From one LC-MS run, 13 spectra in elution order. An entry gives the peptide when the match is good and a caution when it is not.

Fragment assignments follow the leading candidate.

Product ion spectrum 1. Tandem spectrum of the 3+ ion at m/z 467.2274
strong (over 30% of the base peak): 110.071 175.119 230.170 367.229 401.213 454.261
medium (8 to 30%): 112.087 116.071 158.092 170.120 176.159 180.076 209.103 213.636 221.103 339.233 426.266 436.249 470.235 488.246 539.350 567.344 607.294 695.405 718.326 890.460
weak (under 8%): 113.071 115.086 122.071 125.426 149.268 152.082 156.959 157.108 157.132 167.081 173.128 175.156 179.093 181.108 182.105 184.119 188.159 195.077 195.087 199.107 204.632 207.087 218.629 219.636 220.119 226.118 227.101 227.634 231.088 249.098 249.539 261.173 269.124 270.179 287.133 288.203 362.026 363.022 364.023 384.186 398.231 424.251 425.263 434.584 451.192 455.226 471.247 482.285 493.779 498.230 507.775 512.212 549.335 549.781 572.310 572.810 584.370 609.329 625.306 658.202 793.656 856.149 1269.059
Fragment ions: immonium H (110.071), immonium R-NH3 (112.087), y1-H2O (157.108), y1-NH3 (158.092), y1 (175.119), b1^2 (184.119), int PE-CO (199.107), b2-H2O^2 (218.629), int PE (227.101), b2^2 (227.634), tag ion (230.170), y2-NH3 (287.133), a1 (339.233), b1 (367.229), y3-NH3 (384.186), y3 (401.213), a2 (426.266), b2-H2O (436.249), b2 (454.261), y4-H3PO4 (470.235), a3 (539.350), b3-H2O (549.335), b3 (567.344), y5-H3PO4 (607.294), b4 (695.405)
Top candidate: (tmt)-HSIQHS(ph)PER, very high
Precursor error: -0.3 ppm; Bond coverage: 6 of 8; Taxon: Homo sapiens; Precursor neutral mass: 1398.660 Da

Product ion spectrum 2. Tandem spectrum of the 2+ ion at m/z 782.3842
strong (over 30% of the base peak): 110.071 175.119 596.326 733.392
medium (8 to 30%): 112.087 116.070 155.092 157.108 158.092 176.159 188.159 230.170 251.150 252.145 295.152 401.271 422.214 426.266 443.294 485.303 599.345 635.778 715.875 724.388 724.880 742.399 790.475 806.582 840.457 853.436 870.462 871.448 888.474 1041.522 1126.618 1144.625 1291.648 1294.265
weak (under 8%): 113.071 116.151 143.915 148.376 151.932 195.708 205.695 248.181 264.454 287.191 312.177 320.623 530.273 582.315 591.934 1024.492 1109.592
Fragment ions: immonium H (110.071), immonium R-NH3 (112.087), y1-H2O (157.108), y1-NH3 (158.092), y1 (175.119), tag ion (230.170), int LH (251.150), b1 (287.191), y2-NH3 (295.152), y2 (312.177), int GNLH (422.214), b2-NH3 (426.266), b2 (443.294), y5 (596.326), b4-H3PO4 (599.345), p-H3PO4^2 (733.392), b7-H3PO4 (870.462), b9-H3PO4 (1041.522)
Top candidate: (tmt)-GRS(ph)SVGN(deam)GNLHR, high
Precursor error: +1.3 ppm; Bond coverage: 5 of 11; Taxon: Homo sapiens; Precursor neutral mass: 1562.754 Da

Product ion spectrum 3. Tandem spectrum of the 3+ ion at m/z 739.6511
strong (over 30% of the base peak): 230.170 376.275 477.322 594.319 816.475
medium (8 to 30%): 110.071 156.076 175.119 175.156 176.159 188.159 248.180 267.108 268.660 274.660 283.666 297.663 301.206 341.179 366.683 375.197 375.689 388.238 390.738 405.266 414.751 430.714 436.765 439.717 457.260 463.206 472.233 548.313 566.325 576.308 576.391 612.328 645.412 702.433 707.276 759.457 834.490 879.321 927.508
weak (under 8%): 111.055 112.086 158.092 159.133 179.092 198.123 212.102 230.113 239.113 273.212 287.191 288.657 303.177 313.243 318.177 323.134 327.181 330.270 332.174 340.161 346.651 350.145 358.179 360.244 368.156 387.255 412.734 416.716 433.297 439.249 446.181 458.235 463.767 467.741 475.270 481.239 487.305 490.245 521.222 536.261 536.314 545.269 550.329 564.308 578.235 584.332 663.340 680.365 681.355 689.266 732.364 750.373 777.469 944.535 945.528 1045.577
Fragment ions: immonium H (110.071), tag ion (230.170), a1 (273.212), b4-H2O^2 (297.663), b1 (301.206), b5-H3PO4^2 (341.179), a2 (360.244), y1 (376.275), b2 (388.238), b3-H2O (457.260), b3 (475.270), y2 (477.322), y3 (576.391), a4 (584.332), b4-H2O (594.319), b4 (612.328), y4-H3PO4 (645.412), b5-H3PO4 (681.355), y5-H3PO4 (702.433), y6-H3PO4 (759.457), y7-H3PO4 (816.475), y8-H3PO4 (944.535), y9-H3PO4 (1045.577)
Top candidate: (tmt)-ASSHS(ph)S(ph)QTQGGGS(ph)VTK(tmt), moderate or (tmt)-ASS(ph)HSS(ph)QTQGGGS(ph)VTK(tmt), very low or (tmt)-ASSHS(ph)SQT(ph)QGGGS(ph)VTK(tmt), very low
Too few site-determining ions to place the modification firmly.
Taxon: Homo sapiens; Precursor neutral mass: 2215.931 Da

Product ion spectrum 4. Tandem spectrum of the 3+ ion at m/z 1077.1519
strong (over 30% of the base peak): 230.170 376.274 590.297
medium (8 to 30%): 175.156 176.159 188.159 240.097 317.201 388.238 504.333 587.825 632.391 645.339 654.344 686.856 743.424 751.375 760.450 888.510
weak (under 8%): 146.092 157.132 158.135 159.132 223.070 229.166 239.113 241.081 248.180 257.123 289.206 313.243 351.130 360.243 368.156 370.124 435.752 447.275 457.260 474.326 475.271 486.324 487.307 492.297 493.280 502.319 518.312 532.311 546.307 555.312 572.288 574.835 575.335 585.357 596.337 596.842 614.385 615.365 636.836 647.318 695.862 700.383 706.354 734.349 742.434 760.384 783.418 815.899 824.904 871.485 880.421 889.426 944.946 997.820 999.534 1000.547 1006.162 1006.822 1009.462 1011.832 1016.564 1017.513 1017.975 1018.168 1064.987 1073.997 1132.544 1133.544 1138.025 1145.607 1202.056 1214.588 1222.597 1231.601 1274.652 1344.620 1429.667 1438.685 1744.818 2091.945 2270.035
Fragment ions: tag ion (230.170), a1 (289.206), b1 (317.201), a2 (360.243), y1 (376.274), b2 (388.238), a3 (447.275), b3-H2O (457.260), b3 (475.271), y2-H2O (486.324), y2-NH3 (487.307), y2 (504.333), b4-H2O (572.288), b4 (590.297), y3-H2O (614.385), y3-NH3 (615.365), y3 (632.391), b5 (647.318), y4-H2O (742.434), y4-NH3 (743.424), y4 (760.450), y5-NH3 (871.485), y5 (888.510), y6-NH3 (999.534), y6 (1016.564), y7 (1145.607), y8 (1274.652), y12-H2O (1744.818)
Top candidate: (tmt)-SASN(deam)GS(ph)K(tmt)T(ph)DTEEEEEQQQQQK(tmt), high
Precursor error: +0.7 ppm; Bond coverage: 13 of 20; Taxon: Homo sapiens; Precursor neutral mass: 3228.434 Da

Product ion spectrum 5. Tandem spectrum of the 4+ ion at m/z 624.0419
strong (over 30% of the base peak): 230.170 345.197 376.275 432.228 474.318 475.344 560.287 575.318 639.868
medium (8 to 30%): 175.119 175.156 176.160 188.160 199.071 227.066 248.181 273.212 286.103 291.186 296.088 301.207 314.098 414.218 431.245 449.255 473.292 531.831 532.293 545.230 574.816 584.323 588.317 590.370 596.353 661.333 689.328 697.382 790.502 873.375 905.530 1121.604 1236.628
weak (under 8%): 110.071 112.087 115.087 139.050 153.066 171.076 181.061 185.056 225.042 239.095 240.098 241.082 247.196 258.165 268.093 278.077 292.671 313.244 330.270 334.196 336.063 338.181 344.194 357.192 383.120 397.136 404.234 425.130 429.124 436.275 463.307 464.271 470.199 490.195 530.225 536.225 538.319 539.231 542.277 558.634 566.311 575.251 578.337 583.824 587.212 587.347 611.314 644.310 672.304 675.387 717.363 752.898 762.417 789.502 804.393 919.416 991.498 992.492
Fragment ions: tag ion (230.170), b1 (345.197), y1 (376.275), b2-H3PO4 (414.218), y4^2 (474.318), y2 (475.344), y5^2 (531.831), b3-H3PO4 (542.277), y6-H2O^2 (587.347), int DK(tmt)D (588.317), y3 (590.370), y6^2 (596.353), y7^2 (639.868), y8^2 (697.382), int EDK(tmt)D (717.363), y9-H2O^2 (752.898), b6-H3PO4 (873.375)
Top candidate: (tmt)-N(deam)S(ph)QEDSEDSEDK(tmt)DVK(tmt), high
Precursor error: -1.1 ppm; Bond coverage: 9 of 14; Taxon: Homo sapiens; Precursor neutral mass: 2492.138 Da

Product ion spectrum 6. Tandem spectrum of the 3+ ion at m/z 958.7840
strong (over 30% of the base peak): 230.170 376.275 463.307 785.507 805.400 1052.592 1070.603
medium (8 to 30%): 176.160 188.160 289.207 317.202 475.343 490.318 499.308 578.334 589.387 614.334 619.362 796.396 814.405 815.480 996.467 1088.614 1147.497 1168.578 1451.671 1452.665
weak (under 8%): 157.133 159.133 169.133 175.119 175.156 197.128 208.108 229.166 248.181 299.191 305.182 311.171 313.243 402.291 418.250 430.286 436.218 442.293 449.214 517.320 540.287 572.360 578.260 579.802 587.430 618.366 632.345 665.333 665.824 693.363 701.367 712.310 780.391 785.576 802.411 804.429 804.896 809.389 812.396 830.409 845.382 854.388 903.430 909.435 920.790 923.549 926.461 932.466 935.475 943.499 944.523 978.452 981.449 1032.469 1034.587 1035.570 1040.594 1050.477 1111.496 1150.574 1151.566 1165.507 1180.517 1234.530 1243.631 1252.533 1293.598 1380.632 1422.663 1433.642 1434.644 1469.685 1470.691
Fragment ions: tag ion (230.170), a1 (289.207), b1 (317.202), y1 (376.275), b2 (418.250), y2 (490.318), b3-H2O (499.308), b3 (517.320), b9-NH3^2 (579.802), b4 (618.366), y3 (619.362), b11-H2O^2 (665.333), b11-NH3^2 (665.824), b6 (804.429), y5 (815.480), b7-NH3 (943.499), y6 (944.523), y9-H3PO4 (1243.631), y10-H2O (1451.671), y10-H2O M+1 (1452.665)
Top candidate: (tmt)-STVTGERQSGDGQES(ph)TEPVENK(tmt) selected as M+1, very low or (tmt)-STVTGERQS(ph)GDGQESTEPVENK(tmt) selected as M+1, very low or (tmt)-STVTGERQSGDGQEST(ph)EPVENK(tmt) selected as M+1, very low
Too few site-determining ions to place the modification firmly.
Taxon: Homo sapiens; Precursor neutral mass: 2873.330 Da (M+1 peak)

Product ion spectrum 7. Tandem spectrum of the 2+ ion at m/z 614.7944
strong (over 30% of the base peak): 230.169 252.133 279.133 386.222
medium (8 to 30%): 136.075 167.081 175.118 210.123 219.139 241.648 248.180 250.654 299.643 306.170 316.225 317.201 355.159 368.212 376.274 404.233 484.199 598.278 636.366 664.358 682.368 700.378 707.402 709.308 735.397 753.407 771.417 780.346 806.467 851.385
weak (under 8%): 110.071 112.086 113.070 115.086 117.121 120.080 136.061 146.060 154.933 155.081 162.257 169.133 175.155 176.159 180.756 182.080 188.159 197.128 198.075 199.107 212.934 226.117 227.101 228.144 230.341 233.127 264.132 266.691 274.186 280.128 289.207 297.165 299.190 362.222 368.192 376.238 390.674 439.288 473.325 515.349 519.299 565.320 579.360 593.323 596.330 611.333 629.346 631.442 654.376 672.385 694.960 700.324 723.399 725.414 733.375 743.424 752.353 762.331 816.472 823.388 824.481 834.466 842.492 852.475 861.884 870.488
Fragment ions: immonium Y (136.075), y1 (182.080), tag ion (230.169), y2 (279.133), a1 (289.207), b1 (317.201), int PQAA (368.192), b2-H3PO4 (386.222), b2 (484.199), b4-H3PO4 (611.333), b5-H3PO4 (682.368), b4 (709.308), a5 (752.353), b6-H3PO4 (753.407), b5-H2O (762.331), b5 (780.346), a6 (823.388), b6 (851.385), b7-H3PO4 (852.475)
Top candidate: (tmt)-SS(ph)PQAAVPY, very high
Precursor error: +0.2 ppm; Bond coverage: 7 of 8; Taxon: Homo sapiens; Precursor neutral mass: 1227.574 Da

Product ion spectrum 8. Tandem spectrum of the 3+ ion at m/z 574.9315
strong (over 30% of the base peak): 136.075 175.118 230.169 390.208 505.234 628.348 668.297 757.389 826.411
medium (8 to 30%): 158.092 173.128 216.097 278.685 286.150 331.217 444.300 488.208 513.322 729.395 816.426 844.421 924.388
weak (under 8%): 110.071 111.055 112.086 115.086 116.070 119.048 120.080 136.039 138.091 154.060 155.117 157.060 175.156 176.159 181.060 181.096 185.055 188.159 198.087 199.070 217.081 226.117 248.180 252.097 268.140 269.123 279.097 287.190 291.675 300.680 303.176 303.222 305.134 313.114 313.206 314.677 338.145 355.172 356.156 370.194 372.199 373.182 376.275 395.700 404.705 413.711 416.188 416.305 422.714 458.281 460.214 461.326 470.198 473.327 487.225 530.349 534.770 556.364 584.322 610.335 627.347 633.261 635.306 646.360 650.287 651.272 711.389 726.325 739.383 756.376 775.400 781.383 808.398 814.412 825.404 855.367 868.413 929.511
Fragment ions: immonium R-NH3 (112.086), immonium Y (136.075), y1-NH3 (158.092), y1 (175.118), int SQ-H2O (198.087), int SQ (216.097), tag ion (230.169), int YN(deam) (279.097), y2-NH3 (286.150), y2 (303.176), a1 (303.222), b1 (331.217), y3-H2O (372.199), y3-NH3 (373.182), y3 (390.208), a2 (416.305), b2 (444.300), y4-H2O (487.225), y4-NH3 (488.208), y4 (505.234), b3-H2O (513.322), b4-H2O (628.348), b4 (646.360), y5-H2O (650.287), y5-NH3 (651.272), y5 (668.297), b5-H2O (757.389), b5 (775.400), y6 (781.383), b6-H3PO4 (844.421), b6-H2O (924.388)
Top candidate: (tmt)-TLSDES(ph)IYN(deam)SQR, high
Precursor error: +0.8 ppm; Bond coverage: 10 of 11; Taxon: Homo sapiens; Precursor neutral mass: 1721.773 Da

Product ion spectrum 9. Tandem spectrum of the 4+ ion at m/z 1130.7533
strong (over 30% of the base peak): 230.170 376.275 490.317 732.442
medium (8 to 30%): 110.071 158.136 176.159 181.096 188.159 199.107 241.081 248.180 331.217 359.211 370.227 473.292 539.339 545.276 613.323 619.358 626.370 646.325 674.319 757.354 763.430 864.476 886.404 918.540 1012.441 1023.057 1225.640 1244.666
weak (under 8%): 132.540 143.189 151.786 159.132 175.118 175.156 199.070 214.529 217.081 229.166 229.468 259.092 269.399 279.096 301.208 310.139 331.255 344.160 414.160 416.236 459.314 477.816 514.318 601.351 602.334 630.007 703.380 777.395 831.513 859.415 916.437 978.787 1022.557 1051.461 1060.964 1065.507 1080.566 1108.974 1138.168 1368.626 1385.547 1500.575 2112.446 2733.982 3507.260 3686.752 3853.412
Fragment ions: tag ion (230.170), a1 (331.217), b1 (359.211), y1 (376.275), int PNDS (414.160), b2 (416.236), y2-NH3 (473.292), y2 (490.317), b3 (545.276), y3-H2O (601.351), y3-NH3 (602.334), y3 (619.358), a4 (646.325), b4 (674.319), int DK(tmt)TE (703.380), y4 (732.442), b5-H3PO4 (757.354), y5 (831.513), b6-H3PO4 (886.404), y6 (918.540), y9 (1244.666)
Top candidate: (tmt)-EGEET(ph)EGS(ph)EEDDK(tmt)ENDK(tmt)TEEM(ox)PNDSVLENK(tmt) selected as M+1, low or (tmt)-EGEET(ph)EGSEEDDK(tmt)ENDK(tmt)T(ph)EEM(ox)PNDSVLENK(tmt) selected as M+1, very low or (tmt)-EGEETEGS(ph)EEDDK(tmt)ENDK(tmt)T(ph)EEM(ox)PNDSVLENK(tmt) selected as M+1, very low or (tmt)-EGEET(ph)EGSEEDDK(tmt)EN(deam)DK(tmt)T(ph)EEM(ox)PNDSVLENK(tmt), very low
Taxon: Homo sapiens; Precursor neutral mass: 4518.984 Da (M+1 peak)

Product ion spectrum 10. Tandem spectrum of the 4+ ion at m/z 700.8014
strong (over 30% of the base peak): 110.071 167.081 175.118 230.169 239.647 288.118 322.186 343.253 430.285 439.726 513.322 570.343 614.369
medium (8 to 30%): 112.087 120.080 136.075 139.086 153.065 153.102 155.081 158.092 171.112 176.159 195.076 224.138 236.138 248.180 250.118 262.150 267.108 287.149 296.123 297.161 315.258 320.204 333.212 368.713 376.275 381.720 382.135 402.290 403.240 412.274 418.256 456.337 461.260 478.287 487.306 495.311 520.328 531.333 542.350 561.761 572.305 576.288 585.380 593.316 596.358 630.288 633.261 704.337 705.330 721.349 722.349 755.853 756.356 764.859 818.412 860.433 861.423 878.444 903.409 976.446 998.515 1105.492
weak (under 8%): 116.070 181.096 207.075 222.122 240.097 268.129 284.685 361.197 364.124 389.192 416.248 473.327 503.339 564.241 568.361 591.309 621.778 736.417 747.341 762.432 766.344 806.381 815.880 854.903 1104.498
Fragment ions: immonium H (110.071), immonium R-NH3 (112.087), immonium F (120.080), y1-NH3 (158.092), y1 (175.118), tag ion (230.169), y3^2 (239.647), int HE (267.108), y4^2 (297.161), a1 (315.258), b1 (343.253), int HED-H2O (364.124), int HED (382.135), a2 (402.290), b2-H2O (412.274), b2 (430.285), y7^2 (439.726), y3-NH3 (461.260), y3 (478.287), a3 (503.339), b3-H2O (513.322), b3 (531.333), y9^2 (561.761), y4-NH3 (576.288), y4 (593.316), b4-H3PO4 (614.369), y10-NH3^2 (621.778), y10^2 (630.288), y5-NH3 (705.330), y12-H3PO4^2 (721.349), y5 (722.349), y13-H3PO4^2 (764.859), y7-H2O (860.433), y7-NH3 (861.423), y7 (878.444), y8-NH3 (976.446), y9-H2O (1104.498), y9-NH3 (1105.492)
Top candidate: (tmt)-LSTT(ph)PS(ph)PTSS(ph)LHEDGVEDFRR, low or (tmt)-LSTT(ph)PS(ph)PTS(ph)SLHEDGVEDFRR, very low or (tmt)-LSTT(ph)PSPT(ph)SS(ph)LHEDGVEDFRR, very low
Too few site-determining ions to place the modification firmly.
Taxon: Homo sapiens; Precursor neutral mass: 2799.176 Da

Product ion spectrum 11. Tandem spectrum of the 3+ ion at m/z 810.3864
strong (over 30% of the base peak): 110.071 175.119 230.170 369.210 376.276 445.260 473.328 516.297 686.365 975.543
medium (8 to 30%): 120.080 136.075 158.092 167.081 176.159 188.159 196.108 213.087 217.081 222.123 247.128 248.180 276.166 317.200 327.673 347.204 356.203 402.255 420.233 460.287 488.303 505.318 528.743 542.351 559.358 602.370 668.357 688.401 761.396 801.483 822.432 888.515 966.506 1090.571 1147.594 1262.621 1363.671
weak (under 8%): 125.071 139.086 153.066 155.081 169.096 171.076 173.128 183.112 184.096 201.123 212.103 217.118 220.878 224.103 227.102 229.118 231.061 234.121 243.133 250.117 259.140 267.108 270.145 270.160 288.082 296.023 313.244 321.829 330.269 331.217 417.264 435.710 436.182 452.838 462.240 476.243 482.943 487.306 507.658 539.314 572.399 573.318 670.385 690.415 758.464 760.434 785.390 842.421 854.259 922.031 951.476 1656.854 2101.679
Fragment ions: y1-NH3 (158.092), y1 (175.119), tag ion (230.170), y2-NH3 (259.140), y2 (276.166), int N(deam)GD (288.082), b1 (317.200), y3 (347.204), a2 (417.264), b2 (445.260), y4 (460.287), a3 (488.303), b3 (516.297), y5 (559.358), y6-H2O (670.385), b5-H3PO4 (686.365), y6 (688.401), y7 (801.483), y8 (888.515), y9 (975.543), y10 (1090.571), y11 (1147.594), y12 (1262.621), y13 (1363.671)
Top candidate: (tmt)-SQAT(ph)SPGQTN(deam)GDSSLEVLATR, high
Precursor error: +2.1 ppm; Bond coverage: 16 of 20; Taxon: Homo sapiens; Precursor neutral mass: 2428.137 Da

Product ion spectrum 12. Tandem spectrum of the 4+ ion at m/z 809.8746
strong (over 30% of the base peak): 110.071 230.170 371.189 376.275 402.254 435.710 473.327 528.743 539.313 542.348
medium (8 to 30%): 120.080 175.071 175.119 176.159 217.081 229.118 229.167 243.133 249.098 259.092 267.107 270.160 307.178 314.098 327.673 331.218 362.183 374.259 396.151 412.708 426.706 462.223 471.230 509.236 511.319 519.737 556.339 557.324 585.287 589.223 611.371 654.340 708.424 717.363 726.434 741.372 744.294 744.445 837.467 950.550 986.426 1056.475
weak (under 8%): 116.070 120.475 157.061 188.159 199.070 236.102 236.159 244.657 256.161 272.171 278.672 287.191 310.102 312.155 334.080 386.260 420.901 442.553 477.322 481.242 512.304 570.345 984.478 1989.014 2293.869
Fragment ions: immonium H (110.071), immonium F (120.080), int SS-H2O (157.061), int SS (175.071), int ES-H2O (199.070), int ES (217.081), int DL (229.118), tag ion (230.170), int LE (243.133), int EH-H2O (249.098), int EE (259.092), int EH (267.107), b3^2 (270.160), y3-NH3^2 (272.171), b4^2 (327.673), b1 (331.218), b5-H3PO4^2 (362.183), a2 (374.259), y1 (376.275), int EHE (396.151), b2 (402.254), b6-H3PO4^2 (426.706), b7-H3PO4^2 (462.223), y2 (473.327), int EHEL (509.236), a3 (511.319), b8-H3PO4^2 (519.737), b3 (539.313), y3-H2O (542.348), b4 (654.340), y5-H2O (726.434), y5 (744.445)
Top candidate: (tmt)-TAHN(deam)S(ph)EADLEESFNEHELEPSSPK(tmt), high
Precursor error: +2.9 ppm; Bond coverage: 7 of 23; Taxon: Homo sapiens; Precursor neutral mass: 3235.469 Da

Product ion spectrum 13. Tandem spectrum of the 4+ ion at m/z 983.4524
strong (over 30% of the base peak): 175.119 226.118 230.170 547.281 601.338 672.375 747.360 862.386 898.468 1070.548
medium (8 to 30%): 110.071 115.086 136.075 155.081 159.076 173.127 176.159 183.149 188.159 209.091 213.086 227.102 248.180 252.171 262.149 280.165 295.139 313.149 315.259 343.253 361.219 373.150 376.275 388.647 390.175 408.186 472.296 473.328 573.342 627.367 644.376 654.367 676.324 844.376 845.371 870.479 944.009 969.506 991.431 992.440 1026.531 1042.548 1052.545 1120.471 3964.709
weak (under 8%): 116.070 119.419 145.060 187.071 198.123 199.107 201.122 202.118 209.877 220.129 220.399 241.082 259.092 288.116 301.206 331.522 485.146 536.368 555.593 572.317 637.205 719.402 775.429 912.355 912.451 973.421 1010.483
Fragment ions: int PG (155.081), int SA (159.076), int IS-CO (173.127), y1 (175.119), int N(deam)A (187.071), int PQ-CO (198.123), int TP (199.107), int IS (201.122), int PE-H2O (209.091), int PQ (226.118), int PE (227.102), tag ion (230.170), int EE-H2O (241.082), int EE (259.092), y2 (262.149), int SAE (288.116), int QPS-H2O (295.139), int QPS (313.149), a1 (315.259), b1 (343.253), y3 (361.219), b2 (472.296), y5 (547.281), a3 (573.342), b3 (601.338), a4 (644.376), b4-H2O (654.367), b4 (672.375), y6 (676.324), y7 (747.360), y8-H2O (844.376), y8 (862.386), a6 (870.479), b6 (898.468), b7 (969.506), y9-H2O (973.421), y9 (991.431), y9 M+1 (992.440), b8-H2O (1052.545), b8 (1070.548), y10 (1120.471)
Top candidate: (tmt)-IEEAPEATPQPSQPGPSS(ph)PISLSAEEEN(deam)AEGEVSR selected as M+1, high
Bond coverage: 16 of 34; Taxon: Homo sapiens; Precursor neutral mass: 3929.780 Da (M+1 peak)

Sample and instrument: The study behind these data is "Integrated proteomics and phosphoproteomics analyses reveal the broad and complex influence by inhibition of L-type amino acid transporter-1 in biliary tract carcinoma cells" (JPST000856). This one is from Homo sapiens. Sample conditions: strain: KKU-213; material: biliary tract cancer cells; extract: IMAC phosphopeptide enrichment. The digestion used trypsin. These spectra were measured on Q Exactive.